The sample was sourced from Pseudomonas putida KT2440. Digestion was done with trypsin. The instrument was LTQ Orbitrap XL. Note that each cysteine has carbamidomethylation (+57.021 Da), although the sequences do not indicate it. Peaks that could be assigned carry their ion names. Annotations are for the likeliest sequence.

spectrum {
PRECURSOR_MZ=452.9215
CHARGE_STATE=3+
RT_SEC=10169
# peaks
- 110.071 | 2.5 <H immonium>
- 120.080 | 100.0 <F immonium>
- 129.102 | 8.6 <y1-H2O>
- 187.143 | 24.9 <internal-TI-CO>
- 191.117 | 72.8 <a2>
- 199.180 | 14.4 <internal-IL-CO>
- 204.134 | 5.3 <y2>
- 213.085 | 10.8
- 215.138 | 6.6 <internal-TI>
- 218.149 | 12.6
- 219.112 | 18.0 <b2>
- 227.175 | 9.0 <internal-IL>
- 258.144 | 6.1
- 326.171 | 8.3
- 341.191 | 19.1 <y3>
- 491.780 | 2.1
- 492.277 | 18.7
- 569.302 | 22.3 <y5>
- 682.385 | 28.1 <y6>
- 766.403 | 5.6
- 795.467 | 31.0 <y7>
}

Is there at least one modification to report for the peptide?
Negative.

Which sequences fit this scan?
AFETILLDIHGK - 99%

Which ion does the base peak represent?
That's F immonium at m/z 120.080, in other words the immonium ion of phenylalanine.

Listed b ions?
b2.

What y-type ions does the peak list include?
y2, y3, y5, y6 and y7.